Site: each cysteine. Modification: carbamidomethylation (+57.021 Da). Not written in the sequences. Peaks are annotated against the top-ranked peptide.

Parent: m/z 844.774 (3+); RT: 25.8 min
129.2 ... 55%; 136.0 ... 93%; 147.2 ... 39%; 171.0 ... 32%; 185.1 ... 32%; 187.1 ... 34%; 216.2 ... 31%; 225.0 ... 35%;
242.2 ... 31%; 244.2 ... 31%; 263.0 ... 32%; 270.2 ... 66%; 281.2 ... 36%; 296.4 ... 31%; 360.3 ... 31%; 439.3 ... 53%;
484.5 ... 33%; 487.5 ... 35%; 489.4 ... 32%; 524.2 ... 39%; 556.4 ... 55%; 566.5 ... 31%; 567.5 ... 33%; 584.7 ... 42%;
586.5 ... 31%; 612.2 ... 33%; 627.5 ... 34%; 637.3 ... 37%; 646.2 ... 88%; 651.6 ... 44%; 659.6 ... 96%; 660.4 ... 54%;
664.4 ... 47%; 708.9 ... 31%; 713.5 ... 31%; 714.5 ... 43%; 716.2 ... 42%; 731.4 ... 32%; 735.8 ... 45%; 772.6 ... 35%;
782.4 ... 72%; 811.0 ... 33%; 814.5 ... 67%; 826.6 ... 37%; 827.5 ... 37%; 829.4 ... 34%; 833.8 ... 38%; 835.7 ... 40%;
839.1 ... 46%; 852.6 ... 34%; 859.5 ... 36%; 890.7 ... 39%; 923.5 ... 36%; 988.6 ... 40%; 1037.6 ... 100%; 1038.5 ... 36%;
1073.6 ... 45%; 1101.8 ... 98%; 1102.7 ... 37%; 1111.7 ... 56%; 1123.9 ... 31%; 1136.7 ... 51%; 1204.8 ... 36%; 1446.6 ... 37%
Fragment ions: 147.2 y1 +K | 487.5 y4 +NLL | 731.4 y6 +ED | 859.5 y7 +K | 988.6 y8 +E | 1101.8 y9 +I | 833.8 y14^2 | 890.7 y15^2 +L | 1073.6 y18^2 +DNH | 782.4 y20^3 +VV | 242.2 y2-H2O | 716.2 y18^3 or b13^2 | 839.1 parent-H2O^3 | 1102.7 y9 isotope
Top hit: STVVDNHLSNNHIIEKEDNLLK (confidence 0.99)
Formula: C108H178N32O38 | Intensity explained: 22% | Bonds covered: 10 of 21 | Protein: Dihydrolipoyllysine-residue succinyltransferase component of 2-oxoglutarate dehydrogenase complex (sucB, P57389)

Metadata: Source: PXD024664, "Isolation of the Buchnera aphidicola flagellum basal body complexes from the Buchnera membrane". The origin of the sample is Buchnera aphidicola str. APS (Acyrthosiphon pisum). Recorded for this sample: strain: APS (symbiont of Acyrthosiphon pisum); material: Buchnera cells isolated from pea aphids; host: Acyrthosiphon pisum line LSR1, 4th instar. The digestion used trypsin. Tandem mass spectra were obtained on Orbitrap Fusion. Low-resolution MS/MS; allow 0.5 m/z on fragment masses.